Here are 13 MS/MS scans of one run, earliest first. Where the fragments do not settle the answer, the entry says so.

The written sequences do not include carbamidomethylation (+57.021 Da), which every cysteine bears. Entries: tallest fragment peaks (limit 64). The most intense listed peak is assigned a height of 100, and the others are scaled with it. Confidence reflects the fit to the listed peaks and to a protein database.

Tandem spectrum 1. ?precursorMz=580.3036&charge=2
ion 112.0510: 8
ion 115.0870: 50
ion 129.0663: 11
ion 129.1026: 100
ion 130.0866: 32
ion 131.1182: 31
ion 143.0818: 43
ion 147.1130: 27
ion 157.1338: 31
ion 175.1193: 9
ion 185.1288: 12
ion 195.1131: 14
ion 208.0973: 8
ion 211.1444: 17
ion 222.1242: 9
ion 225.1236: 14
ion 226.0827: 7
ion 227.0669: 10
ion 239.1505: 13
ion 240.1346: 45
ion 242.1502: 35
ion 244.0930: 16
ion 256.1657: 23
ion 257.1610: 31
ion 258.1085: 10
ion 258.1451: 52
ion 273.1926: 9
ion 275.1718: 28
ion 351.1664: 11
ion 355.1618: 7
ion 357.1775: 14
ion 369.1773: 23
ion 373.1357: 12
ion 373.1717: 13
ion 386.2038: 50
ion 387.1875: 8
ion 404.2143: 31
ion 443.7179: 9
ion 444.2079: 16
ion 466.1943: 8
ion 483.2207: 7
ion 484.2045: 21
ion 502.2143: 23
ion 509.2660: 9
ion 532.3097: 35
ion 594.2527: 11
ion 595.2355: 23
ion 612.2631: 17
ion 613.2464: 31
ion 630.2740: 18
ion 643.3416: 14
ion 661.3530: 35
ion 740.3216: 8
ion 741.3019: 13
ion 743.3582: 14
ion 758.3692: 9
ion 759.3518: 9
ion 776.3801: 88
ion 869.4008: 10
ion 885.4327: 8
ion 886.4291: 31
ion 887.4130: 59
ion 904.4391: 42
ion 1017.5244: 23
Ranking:
#1 AALQDEKEQK	0.99
Calculated mass: 1158.5881 Da; Error: +3.9 ppm
Peak labels:
* 115.0870 = a2
* 129.1026 = y1-H2O
* 130.0866 = y1-NH3
* 143.0818 = b2
* 147.1130 = y1
* 157.1338 = int AL-CO
* 185.1288 = int AL
* 242.1502 = int LQ
* 244.0930 = int QD
* 256.1657 = b3
* 257.1610 = y2-H2O
* 258.1085 = int EQ
* 258.1451 = y2-NH3
* 275.1718 = y2
* 355.1618 = int DEK-H2O
* 357.1775 = int LQD
* 373.1357 = int QDE
* 373.1717 = int DEK
* 386.2038 = y3-H2O
* 387.1875 = y3-NH3
* 404.2143 = y3
* 443.7179 = y7-H2O++
* 444.2079 = y7-NH3++
* 502.2143 = int DEKE
* 509.2660 = y8++
* 532.3097 = y4
* 643.3416 = y5-H2O
* 661.3530 = y5
* 758.3692 = y6-H2O
* 759.3518 = y6-NH3
* 776.3801 = y6
* 885.4327 = b8
* 886.4291 = y7-H2O
* 887.4130 = y7-NH3
* 904.4391 = y7
* 1017.5244 = y8

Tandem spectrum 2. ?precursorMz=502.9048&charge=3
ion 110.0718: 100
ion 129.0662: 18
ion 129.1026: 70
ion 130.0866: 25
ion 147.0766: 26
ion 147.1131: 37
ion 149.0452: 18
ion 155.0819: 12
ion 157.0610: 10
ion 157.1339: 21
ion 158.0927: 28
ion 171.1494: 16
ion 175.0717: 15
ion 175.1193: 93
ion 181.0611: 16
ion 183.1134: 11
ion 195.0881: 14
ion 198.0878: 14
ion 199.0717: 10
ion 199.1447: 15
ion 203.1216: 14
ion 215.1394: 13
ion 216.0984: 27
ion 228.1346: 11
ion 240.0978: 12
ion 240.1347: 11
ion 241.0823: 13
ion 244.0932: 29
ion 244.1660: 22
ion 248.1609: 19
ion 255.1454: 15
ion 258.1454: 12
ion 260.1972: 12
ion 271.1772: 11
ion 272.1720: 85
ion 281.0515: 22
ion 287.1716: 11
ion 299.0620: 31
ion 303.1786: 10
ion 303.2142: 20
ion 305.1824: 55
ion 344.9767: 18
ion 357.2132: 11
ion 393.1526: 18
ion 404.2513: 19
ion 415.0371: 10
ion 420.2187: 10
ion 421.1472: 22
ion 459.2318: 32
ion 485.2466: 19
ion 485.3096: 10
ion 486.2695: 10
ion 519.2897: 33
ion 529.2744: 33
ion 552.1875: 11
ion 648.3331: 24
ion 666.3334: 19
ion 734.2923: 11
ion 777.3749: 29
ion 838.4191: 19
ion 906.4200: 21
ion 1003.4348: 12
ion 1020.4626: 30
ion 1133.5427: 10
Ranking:
#1 SSQALNEEESERK	0.90
Calculated mass: 1505.6958 Da; Error: -2.1 ppm
Peak labels:
* 129.1026 = y1-H2O
* 130.0866 = y1-NH3
* 147.0766 = a2
* 147.1131 = y1
* 157.0610 = b2-H2O
* 175.0717 = b2
* 303.2142 = y2
* 519.2897 = y4
* 648.3331 = y5
* 777.3749 = y6
* 906.4200 = y7
* 1003.4348 = y8-NH3
* 1020.4626 = y8
* 1133.5427 = y9

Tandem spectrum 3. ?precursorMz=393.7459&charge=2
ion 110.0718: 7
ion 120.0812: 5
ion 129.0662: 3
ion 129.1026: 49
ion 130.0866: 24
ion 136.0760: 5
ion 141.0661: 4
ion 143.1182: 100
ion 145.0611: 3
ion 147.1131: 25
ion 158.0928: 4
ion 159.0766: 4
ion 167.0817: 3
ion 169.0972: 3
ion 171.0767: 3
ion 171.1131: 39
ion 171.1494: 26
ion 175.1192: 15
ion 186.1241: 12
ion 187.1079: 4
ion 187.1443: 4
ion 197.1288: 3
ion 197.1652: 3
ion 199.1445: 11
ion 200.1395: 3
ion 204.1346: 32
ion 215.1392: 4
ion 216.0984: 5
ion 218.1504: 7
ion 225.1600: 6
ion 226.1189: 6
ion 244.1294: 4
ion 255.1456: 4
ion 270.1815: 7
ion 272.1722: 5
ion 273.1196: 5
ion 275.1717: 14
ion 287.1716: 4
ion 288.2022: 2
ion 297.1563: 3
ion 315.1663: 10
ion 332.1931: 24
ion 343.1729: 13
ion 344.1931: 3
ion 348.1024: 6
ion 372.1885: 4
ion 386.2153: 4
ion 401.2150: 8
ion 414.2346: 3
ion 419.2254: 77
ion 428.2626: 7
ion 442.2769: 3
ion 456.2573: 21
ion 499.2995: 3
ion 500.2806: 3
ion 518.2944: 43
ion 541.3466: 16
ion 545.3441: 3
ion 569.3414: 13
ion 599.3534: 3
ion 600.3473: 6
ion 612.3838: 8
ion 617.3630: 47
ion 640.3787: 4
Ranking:
#1 KSKGAPAK	0.35
Peak labels:
* 129.1026 = y1-H2O
* 130.0866 = y1-NH3
* 147.1131 = y1
* 200.1395 = y2-H2O
* 218.1504 = y2
* 541.3466 = a6
* 569.3414 = b6
* 612.3838 = a7
* 640.3787 = b7

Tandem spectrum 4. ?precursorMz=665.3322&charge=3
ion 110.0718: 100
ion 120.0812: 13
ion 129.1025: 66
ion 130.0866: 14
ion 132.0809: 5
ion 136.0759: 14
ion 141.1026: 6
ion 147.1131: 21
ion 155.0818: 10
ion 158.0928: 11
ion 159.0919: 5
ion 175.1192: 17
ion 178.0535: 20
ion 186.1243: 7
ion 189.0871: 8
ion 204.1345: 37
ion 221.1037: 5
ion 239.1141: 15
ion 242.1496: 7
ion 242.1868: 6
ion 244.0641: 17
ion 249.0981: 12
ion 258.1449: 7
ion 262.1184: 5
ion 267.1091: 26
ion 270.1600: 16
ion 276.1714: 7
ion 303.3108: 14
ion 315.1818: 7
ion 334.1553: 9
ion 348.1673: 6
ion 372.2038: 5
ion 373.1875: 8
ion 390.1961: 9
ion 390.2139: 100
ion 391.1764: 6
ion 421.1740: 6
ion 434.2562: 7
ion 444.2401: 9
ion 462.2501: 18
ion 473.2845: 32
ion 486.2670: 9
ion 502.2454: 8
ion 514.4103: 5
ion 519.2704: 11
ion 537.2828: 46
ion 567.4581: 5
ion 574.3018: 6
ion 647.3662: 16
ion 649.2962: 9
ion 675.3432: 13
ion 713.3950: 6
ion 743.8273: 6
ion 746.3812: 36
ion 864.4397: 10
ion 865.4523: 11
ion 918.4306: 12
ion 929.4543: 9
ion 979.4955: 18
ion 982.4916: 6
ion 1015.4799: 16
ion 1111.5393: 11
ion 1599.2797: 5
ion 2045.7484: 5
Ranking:
#1 HEVLRTENPGDASDLQGR	0.90
Calculated mass: 1992.9613 Da; Error: +6.7 ppm
Peak labels:
* 110.0718 = Imm-H
* 158.0928 = y1-NH3
* 175.1192 = y1
* 239.1141 = a2
* 249.0981 = b2-H2O
* 267.1091 = b2
* 348.1673 = b3-H2O
* 473.2845 = y4
* 675.3432 = y6
* 746.3812 = y7
* 864.4397 = y16++
* 865.4523 = b7
* 918.4306 = y9
* 979.4955 = b8
* 1015.4799 = y10

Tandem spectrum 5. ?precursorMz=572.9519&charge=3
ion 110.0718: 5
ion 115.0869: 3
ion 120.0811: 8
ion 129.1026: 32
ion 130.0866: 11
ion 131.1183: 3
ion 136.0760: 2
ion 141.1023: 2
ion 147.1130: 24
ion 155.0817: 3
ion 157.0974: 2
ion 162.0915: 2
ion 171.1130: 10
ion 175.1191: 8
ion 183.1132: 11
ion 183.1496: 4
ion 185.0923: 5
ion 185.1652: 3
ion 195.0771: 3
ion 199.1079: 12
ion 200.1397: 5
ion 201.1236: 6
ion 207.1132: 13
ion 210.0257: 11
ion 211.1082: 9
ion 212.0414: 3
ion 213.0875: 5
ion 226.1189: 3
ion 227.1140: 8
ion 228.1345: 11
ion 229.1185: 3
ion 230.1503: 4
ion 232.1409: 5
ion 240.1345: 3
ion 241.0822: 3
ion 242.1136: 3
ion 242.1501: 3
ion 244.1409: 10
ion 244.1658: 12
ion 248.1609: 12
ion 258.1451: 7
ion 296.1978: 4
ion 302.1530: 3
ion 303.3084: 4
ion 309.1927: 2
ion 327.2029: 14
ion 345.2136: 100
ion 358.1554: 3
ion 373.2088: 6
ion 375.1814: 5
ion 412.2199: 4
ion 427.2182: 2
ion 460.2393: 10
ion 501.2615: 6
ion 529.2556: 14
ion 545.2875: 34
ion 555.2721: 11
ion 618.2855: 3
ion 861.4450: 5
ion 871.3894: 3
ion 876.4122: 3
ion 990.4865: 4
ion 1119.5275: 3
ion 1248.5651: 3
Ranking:
#1 LNLQEEEGSTRSEPK	0.99
Calculated mass: 1715.8326 Da; Error: +0.7 ppm
Peak labels:
* 129.1026 = y1-H2O
* 130.0866 = y1-NH3
* 147.1130 = y1
* 200.1397 = a2
* 211.1082 = b2-NH3
* 228.1345 = b2
* 244.1658 = y2
* 373.2088 = y3
* 460.2393 = y4
* 861.4450 = y8
* 990.4865 = y9
* 1119.5275 = y10
* 1248.5651 = y11

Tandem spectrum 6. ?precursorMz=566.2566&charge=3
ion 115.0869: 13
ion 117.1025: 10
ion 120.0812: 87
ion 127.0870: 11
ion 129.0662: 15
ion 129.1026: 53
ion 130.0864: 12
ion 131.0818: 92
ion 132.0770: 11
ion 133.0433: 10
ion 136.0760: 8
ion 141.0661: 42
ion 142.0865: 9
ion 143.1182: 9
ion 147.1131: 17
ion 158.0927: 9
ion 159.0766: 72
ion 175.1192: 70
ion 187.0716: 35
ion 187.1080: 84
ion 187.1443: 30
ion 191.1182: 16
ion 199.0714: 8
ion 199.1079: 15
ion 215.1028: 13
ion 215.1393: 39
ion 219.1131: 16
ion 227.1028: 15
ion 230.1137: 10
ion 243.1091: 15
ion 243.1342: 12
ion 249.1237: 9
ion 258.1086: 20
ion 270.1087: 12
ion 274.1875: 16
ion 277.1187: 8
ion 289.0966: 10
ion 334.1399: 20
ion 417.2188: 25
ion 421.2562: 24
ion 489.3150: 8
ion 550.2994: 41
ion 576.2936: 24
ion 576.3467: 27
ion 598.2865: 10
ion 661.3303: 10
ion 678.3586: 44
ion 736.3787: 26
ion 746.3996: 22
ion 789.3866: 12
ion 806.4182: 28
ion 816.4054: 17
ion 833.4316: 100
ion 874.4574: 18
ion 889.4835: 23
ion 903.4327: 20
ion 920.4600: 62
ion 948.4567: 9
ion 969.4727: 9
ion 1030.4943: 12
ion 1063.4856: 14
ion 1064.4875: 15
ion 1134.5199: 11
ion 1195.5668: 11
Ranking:
#1 SAAGEFADDPCSSVKR	0.90
Calculated mass: 1695.7522 Da; Error: -2.5 ppm
Peak labels:
* 120.0812 = Imm-F
* 131.0818 = a2
* 133.0433 = Imm-C(cam)
* 141.0661 = b2-H2O
* 158.0927 = y1-NH3
* 159.0766 = b2
* 175.1192 = y1
* 230.1137 = b3
* 258.1086 = int AGE
* 334.1399 = int GEF
* 417.2188 = y7++
* 489.3150 = y4
* 576.3467 = y5
* 736.3787 = y6
* 816.4054 = y7-NH3
* 833.4316 = y7
* 948.4567 = y8
* 1063.4856 = y9
* 1064.4875 = y9 M+1
* 1134.5199 = y10

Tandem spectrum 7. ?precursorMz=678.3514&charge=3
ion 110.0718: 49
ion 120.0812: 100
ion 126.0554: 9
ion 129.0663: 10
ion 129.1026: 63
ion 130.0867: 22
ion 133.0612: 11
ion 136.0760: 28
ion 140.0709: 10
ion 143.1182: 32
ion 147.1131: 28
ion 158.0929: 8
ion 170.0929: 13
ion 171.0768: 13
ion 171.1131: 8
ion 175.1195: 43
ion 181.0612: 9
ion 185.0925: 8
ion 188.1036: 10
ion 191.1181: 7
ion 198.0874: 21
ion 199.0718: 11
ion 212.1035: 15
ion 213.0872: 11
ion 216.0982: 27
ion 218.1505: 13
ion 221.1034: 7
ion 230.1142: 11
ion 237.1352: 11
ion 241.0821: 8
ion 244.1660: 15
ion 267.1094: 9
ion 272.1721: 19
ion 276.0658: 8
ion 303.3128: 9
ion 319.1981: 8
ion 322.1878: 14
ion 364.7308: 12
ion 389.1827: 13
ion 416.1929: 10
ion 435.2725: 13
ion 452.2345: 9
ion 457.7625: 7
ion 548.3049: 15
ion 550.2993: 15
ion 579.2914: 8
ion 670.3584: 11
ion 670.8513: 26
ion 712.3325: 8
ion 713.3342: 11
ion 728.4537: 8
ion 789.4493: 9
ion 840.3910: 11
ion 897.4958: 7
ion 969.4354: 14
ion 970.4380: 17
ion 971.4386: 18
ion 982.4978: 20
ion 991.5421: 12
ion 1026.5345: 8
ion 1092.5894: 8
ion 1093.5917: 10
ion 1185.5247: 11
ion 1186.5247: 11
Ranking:
#1 QSAFLQEHTTTLQTQTAK	0.90
Calculated mass: 2032.0225 Da; Error: +4.8 ppm
Peak labels:
* 110.0718 = Imm-H
* 120.0812 = Imm-F
* 129.1026 = y1-H2O
* 130.0867 = y1-NH3
* 147.1131 = y1
* 188.1036 = a2
* 198.0874 = b2-H2O
* 199.0718 = b2-NH3
* 216.0982 = b2
* 218.1505 = y2
* 319.1981 = y3
* 416.1929 = b4-H2O
* 548.3049 = y5
* 670.8513 = y12-H2O++
* 789.4493 = y7
* 991.5421 = y9
* 1092.5894 = y10
* 1093.5917 = y10 M+1

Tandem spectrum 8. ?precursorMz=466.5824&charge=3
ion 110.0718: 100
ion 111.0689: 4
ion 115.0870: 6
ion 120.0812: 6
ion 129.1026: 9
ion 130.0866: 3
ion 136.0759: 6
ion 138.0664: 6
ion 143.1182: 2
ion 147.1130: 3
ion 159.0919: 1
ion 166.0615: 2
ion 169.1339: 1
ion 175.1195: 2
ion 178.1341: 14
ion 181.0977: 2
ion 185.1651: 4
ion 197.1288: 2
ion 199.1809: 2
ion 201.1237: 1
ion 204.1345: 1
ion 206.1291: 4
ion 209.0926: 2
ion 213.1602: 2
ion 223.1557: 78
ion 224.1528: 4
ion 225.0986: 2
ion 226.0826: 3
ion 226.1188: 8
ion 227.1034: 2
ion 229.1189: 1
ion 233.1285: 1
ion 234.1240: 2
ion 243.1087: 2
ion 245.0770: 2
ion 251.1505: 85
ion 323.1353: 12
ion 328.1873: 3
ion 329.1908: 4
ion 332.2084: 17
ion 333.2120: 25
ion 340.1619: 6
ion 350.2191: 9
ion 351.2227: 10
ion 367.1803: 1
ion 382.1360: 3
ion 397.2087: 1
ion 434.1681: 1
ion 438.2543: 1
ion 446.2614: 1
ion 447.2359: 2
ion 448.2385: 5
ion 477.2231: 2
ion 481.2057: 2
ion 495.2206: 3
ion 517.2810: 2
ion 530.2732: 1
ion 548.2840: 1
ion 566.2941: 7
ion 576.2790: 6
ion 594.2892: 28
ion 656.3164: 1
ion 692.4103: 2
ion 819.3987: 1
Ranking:
#1 VDINAPEVEVQGK	0.85
Calculated mass: 1396.7198 Da; Error: +4.0 ppm
Peak labels:
* 129.1026 = y1-H2O
* 130.0866 = y1-NH3
* 147.1130 = y1
* 204.1345 = y2
* 328.1873 = b3

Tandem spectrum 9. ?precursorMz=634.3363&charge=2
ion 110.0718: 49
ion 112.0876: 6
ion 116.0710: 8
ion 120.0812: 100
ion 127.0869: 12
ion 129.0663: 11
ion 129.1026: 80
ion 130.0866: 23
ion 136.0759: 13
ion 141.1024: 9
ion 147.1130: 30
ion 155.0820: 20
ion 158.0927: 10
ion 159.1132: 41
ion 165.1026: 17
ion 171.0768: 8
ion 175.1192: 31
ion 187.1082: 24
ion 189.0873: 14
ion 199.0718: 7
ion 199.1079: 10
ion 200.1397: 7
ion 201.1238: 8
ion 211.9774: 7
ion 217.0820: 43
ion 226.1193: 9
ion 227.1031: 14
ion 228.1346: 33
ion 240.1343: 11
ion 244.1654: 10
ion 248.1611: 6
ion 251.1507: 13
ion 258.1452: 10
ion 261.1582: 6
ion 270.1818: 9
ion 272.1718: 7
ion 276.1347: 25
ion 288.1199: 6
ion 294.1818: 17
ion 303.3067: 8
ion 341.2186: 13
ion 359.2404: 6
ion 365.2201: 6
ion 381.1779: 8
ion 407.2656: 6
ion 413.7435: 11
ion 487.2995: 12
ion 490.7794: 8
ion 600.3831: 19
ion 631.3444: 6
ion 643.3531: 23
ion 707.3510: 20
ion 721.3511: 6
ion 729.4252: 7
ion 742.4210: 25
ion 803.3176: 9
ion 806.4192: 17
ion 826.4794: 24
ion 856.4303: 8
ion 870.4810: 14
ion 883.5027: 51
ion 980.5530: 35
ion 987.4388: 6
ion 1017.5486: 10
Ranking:
#1 TDAPGPELQALR	0.99
Calculated mass: 1266.6568 Da; Error: +1.0 ppm
Peak labels:
* 112.0876 = Imm-R-NH3
* 158.0927 = y1-NH3
* 175.1192 = y1
* 189.0873 = a2
* 199.0718 = b2-H2O
* 217.0820 = b2
* 226.1193 = int APG
* 288.1199 = b3
* 359.2404 = y3
* 365.2201 = y6++
* 381.1779 = int PGPE
* 413.7435 = y7++
* 487.2995 = y4
* 490.7794 = y9++
* 600.3831 = y5
* 729.4252 = y6
* 826.4794 = y7
* 883.5027 = y8
* 980.5530 = y9

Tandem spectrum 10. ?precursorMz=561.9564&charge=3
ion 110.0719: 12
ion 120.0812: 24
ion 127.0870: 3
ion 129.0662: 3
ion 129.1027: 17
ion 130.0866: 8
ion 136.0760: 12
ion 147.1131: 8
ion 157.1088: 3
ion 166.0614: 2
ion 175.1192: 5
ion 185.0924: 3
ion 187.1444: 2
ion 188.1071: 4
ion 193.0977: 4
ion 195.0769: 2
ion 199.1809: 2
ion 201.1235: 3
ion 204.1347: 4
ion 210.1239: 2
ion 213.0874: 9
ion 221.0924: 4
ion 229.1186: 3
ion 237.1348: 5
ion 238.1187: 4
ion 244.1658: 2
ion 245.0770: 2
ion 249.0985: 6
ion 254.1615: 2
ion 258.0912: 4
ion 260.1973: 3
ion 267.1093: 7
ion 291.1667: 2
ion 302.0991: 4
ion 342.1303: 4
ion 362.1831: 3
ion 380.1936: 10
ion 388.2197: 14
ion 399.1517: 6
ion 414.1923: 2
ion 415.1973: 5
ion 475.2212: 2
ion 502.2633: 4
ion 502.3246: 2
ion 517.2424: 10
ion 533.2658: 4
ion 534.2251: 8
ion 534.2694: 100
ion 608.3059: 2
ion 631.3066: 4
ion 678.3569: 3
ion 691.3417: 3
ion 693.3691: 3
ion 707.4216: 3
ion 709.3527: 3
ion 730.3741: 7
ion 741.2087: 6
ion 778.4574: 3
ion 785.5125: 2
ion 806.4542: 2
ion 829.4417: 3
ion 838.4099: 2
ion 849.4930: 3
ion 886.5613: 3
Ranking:
#1 REEEMKNHQEILK	0.90
Calculated mass: 1682.8410 Da; Error: +3.8 ppm
Peak labels:
* 110.0719 = Imm-H
* 129.1027 = y1-H2O
* 130.0866 = y1-NH3
* 147.1131 = y1
* 187.1444 = y3++
* 260.1973 = y2
* 415.1973 = b3
* 502.3246 = y4
* 691.3417 = y11-NH3++

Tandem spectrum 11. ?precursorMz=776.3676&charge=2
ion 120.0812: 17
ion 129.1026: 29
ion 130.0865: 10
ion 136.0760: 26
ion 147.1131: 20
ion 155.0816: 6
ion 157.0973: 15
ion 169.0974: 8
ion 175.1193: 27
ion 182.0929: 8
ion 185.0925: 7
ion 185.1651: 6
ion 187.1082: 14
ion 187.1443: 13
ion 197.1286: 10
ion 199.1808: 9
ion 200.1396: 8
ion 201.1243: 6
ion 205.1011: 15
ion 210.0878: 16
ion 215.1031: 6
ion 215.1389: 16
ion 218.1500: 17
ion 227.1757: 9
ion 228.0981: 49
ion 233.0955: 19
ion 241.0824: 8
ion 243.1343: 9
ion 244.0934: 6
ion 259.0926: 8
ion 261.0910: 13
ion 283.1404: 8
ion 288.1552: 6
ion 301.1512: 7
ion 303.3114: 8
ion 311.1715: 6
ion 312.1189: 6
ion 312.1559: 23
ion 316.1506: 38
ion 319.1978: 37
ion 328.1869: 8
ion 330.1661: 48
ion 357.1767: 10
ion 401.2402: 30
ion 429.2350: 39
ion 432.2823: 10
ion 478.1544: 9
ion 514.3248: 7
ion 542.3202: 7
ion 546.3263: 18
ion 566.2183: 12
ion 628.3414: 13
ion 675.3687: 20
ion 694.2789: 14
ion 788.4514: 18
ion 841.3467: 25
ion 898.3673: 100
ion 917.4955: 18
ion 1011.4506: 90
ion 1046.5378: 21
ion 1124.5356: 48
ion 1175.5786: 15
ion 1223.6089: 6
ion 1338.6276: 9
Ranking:
#1 GSTMEEELENITAK	0.99
Calculated mass: 1550.7134 Da; Error: +4.7 ppm
Peak labels:
* 129.1026 = y1-H2O
* 130.0865 = y1-NH3
* 147.1131 = y1
* 200.1396 = y2-H2O
* 201.1243 = y2-NH3
* 218.1500 = y2
* 228.0981 = b3-H2O
* 319.1978 = y3
* 357.1767 = int LEN
* 432.2823 = y4
* 546.3263 = y5
* 675.3687 = y6
* 788.4514 = y7
* 917.4955 = y8
* 1046.5378 = y9
* 1175.5786 = y10
Likely co-fragmented peptide: ITDVIIGFQACCR/2 at m/z 776.89, with y1 175.1193, b2 215.1389, b3 330.1661, b4 429.2350, b5 542.3202, y4 566.2183, y5 694.2789, y6 841.3467, y7 898.3673, y8 1011.4506, y9 1124.5356, y10 1223.6089, y11 1338.6276

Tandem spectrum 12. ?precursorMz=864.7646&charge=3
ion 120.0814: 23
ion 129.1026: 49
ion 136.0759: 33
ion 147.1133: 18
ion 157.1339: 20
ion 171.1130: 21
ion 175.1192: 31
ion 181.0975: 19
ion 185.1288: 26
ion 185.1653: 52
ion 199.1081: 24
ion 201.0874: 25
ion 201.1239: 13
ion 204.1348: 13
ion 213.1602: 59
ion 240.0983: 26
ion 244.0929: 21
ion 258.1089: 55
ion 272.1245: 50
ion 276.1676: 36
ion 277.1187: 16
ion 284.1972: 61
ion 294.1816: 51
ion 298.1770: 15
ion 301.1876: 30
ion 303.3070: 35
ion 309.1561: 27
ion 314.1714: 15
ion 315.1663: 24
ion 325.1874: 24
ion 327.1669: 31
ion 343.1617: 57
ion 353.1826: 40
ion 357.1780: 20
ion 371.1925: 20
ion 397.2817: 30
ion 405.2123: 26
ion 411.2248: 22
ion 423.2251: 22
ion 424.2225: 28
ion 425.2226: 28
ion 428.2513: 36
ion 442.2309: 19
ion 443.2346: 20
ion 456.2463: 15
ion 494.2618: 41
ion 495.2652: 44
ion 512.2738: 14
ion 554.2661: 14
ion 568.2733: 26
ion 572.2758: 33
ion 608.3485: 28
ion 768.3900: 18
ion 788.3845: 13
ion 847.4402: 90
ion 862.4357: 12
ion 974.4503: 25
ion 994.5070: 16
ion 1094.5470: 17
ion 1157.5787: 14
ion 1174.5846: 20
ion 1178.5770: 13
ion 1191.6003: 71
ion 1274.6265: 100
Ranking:
#1 LVALLDCGQNSTEPTQPSLYETR	0.90
Calculated mass: 2591.2537 Da; Error: +7.0 ppm
Peak labels:
* 136.0759 = Imm-Y
* 175.1192 = y1
* 185.1653 = a2
* 213.1602 = b2
* 276.1676 = y2
* 284.1972 = b3
* 298.1770 = int PSL
* 309.1561 = int PTQ-H2O
* 327.1669 = int PTQ
* 397.2817 = b4
* 405.2123 = y3
* 424.2225 = y7-H2O++
* 568.2733 = y4
* 768.3900 = y6
* 847.4402 = y7-H2O
* 1094.5470 = y9
* 1174.5846 = y10-NH3
* 1191.6003 = y10

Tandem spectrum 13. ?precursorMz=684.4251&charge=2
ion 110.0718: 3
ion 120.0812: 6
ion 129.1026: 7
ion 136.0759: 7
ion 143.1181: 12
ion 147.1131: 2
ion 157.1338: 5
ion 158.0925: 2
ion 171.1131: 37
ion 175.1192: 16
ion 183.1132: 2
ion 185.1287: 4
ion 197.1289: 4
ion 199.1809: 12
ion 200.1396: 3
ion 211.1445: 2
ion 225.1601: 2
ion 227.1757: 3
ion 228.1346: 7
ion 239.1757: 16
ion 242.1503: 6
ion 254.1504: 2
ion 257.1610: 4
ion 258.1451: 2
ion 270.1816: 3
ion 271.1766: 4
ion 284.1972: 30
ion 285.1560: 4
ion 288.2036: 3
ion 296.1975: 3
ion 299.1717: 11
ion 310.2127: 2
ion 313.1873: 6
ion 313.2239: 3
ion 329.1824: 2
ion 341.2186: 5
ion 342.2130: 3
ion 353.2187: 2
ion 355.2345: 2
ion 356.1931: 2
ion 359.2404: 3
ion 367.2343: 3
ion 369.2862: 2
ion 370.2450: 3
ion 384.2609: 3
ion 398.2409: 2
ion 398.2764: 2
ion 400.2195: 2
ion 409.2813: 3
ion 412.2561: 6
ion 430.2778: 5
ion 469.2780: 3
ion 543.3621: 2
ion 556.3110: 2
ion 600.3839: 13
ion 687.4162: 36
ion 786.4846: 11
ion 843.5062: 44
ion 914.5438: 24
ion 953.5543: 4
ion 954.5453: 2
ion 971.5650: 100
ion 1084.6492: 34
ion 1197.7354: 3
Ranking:
#1 VAIIGAGVSGLAAIR	0.99
Calculated mass: 1366.8296 Da; Error: +4.4 ppm
Peak labels:
* 143.1181 = a2
* 157.1338 = int AI-CO
* 158.0925 = y1-NH3
* 171.1131 = b2
* 175.1192 = y1
* 185.1287 = int AI
* 199.1809 = int II-CO
* 227.1757 = int II
* 228.1346 = int AGV
* 242.1503 = int IGA
* 258.1451 = int SGL
* 271.1766 = y2-NH3
* 284.1972 = b3
* 285.1560 = int GAGV
* 288.2036 = y2
* 299.1717 = int IGAG
* 313.1873 = int GLAA
* 329.1824 = int SGLA
* 342.2130 = y3-NH3
* 355.2345 = int AIIG
* 359.2404 = y3
* 430.2778 = y4
* 543.3621 = y5
* 600.3839 = y6
* 687.4162 = y7
* 786.4846 = y8
* 843.5062 = y9
* 914.5438 = y10
* 953.5543 = y11-H2O
* 954.5453 = y11-NH3
* 971.5650 = y11
* 1084.6492 = y12
* 1197.7354 = y13

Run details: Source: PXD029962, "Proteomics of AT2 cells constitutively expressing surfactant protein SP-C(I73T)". Species sampled: Mus musculus. Sample conditions: strain: C57BL/6J; material: isolated lung alveolar type 2 cells; genotype: Sftpc I73T knock-in (I73T/CreERT). The proteins had been digested by trypsin. For these measurements the instrument was Q Exactive HF and fragmentation was done by HCD.